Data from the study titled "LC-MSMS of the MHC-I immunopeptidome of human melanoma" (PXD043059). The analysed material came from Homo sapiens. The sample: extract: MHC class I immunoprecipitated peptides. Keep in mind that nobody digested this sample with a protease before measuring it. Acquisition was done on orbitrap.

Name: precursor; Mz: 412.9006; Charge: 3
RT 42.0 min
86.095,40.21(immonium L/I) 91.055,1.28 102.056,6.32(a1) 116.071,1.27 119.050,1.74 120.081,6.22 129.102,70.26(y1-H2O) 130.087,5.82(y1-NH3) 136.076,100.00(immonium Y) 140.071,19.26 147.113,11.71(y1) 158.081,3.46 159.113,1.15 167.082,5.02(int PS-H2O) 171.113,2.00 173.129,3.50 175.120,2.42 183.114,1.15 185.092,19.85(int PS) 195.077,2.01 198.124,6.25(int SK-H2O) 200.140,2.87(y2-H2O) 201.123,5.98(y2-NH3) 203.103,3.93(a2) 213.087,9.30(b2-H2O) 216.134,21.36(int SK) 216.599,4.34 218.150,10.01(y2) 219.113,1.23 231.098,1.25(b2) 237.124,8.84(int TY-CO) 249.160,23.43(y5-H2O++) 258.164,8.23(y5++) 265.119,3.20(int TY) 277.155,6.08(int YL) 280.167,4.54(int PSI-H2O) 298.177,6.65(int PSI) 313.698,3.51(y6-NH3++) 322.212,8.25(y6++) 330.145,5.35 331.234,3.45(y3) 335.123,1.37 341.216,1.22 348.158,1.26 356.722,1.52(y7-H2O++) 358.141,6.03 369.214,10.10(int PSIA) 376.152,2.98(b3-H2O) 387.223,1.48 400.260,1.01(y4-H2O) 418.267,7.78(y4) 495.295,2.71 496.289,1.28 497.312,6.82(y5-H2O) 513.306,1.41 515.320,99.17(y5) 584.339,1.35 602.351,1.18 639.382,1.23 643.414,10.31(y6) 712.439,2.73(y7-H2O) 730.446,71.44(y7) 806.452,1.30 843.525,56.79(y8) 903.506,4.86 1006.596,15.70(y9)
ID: ETYLSKPSIAK
Estimated probability: 99%
Mods: none
Chemical formula: C56H93N13O18
Theoretical neutral mass: 1235.6762 Da
Precursor mass error: +3.1 ppm
Bonds covered: 9 of 10
Protein match: SLIT-ROBO Rho GTPase-activating protein 1 (SRGAP1, Q7Z6B7)
Taxon: Homo sapiens
Observed mass: 1235.680 Da